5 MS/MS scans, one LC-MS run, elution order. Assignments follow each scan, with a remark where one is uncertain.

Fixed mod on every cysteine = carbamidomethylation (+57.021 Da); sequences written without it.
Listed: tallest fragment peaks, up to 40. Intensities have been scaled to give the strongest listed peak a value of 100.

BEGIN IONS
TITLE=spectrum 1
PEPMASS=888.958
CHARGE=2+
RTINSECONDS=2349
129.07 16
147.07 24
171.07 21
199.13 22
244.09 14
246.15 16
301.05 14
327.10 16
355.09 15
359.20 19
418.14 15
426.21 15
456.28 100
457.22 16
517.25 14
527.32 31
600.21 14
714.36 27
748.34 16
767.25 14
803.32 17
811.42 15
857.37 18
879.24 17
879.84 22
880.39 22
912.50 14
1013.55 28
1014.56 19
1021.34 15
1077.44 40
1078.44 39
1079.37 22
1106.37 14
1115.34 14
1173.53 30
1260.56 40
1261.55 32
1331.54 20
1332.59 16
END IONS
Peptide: VVSCASCTTNGLAPIVK, probability 0.99
Chemical formula: C74H129N21O25S2
Matched intensity: 59%
Backbone bonds with an ion: 12 of 16
Annotated peaks: 129.07 y1-H2O; 147.07 y1; 171.07 a2; 199.13 b2; 246.15 y2; 359.20 y3; 418.14 a4; 456.28 y4; 457.22 y4 isotope; 517.25 b5; 527.32 y5; 811.42 y8; 879.84 precursor-H2O^2+; 912.50 y9; 1013.55 y10; 1014.56 y10 isotope; 1173.53 y11; 1260.56 y12; 1261.55 y12 isotope; 1331.54 y13; 1332.59 y13 isotope

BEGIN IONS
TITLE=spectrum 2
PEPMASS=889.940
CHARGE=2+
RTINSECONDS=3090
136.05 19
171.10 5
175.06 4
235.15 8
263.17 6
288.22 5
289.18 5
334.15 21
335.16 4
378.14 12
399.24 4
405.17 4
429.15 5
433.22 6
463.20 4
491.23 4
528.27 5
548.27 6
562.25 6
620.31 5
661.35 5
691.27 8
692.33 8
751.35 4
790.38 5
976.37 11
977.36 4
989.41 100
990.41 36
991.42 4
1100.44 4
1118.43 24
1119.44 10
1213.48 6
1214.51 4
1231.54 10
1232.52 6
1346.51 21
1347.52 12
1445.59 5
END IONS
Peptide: AVYVDLEPTVCD[+14.0157]EVR, probability 0.45; alternatively AVYVDLEPTVCDE[+14.0157]VR, probability 0.35; alternatively AVYVDLEPTVCDEVR[+14.0157], probability 0.10
Annotated peaks under the best match: 136.05 immonium Y; 171.10 b2; 175.06 y1; 334.15 b3; 405.17 a4; 433.22 b4; 548.27 b5; 661.35 b6; 692.33 y5; 790.38 b7; 989.41 y8; 990.41 y8 isotope; 1100.44 y9-H2O; 1118.43 y9; 1119.44 y9 isotope; 1213.48 y10-H2O; 1231.54 y10; 1232.52 y10 isotope; 1346.51 y11; 1347.52 y11 isotope; 1445.59 y12

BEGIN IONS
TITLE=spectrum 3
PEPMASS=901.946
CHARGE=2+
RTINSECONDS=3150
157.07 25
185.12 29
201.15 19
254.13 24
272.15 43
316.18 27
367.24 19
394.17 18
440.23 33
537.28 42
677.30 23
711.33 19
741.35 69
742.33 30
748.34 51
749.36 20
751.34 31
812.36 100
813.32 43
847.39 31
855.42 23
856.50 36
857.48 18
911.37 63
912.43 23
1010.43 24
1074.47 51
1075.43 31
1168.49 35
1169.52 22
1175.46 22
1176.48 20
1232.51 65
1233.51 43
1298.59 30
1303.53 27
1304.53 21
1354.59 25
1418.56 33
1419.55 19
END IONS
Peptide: ALSIDAGTYVAGFSNM[+15.9949]R[+14.0157], probability 0.85
Chemical formula: C78H123N21O26S
Matched intensity: 65%
Backbone bonds with an ion: 11 of 16
Annotated peaks: 157.07 a2; 185.12 b2; 254.13 b3-H2O; 272.15 b3; 367.24 b4-H2O; 537.28 y4; 711.33 b8-H2O; 741.35 y6; 742.33 y6 isotope; 812.36 y7; 813.32 y7 isotope; 911.37 y8; 912.43 y8 isotope; 1074.47 y9; 1075.43 y9 isotope; 1175.46 y10; 1176.48 y10 isotope; 1232.51 y11; 1233.51 y11 isotope; 1303.53 y12; 1304.53 y12 isotope; 1418.56 y13; 1419.55 y13 isotope

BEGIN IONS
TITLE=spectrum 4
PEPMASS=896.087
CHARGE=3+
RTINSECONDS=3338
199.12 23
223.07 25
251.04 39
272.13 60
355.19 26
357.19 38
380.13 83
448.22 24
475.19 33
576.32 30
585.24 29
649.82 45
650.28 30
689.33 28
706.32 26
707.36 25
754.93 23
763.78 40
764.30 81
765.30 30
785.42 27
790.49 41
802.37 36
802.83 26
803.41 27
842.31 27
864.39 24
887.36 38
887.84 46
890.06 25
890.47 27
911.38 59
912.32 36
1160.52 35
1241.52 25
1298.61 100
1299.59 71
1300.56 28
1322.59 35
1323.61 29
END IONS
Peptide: unknown

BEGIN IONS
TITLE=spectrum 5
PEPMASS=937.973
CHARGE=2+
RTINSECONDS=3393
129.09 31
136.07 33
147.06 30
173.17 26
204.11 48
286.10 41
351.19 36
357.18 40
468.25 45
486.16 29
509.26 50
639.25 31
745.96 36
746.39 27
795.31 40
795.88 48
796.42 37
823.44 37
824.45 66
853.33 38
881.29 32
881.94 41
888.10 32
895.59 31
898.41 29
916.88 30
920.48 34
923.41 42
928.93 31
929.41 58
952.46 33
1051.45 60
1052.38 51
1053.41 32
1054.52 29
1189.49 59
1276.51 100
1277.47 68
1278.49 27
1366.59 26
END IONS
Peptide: unassigned

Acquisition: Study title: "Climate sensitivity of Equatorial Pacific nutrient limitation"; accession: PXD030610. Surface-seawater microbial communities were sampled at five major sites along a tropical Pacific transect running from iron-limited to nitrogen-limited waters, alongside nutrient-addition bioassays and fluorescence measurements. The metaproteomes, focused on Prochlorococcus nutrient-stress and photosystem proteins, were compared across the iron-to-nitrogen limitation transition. The sample: organism: marine plankton community; material: filtered near-surface seawater particles. The digesting enzyme was trypsin. Data were collected on Orbitrap Fusion. The fragment scans are low resolution (about ±0.5 m/z).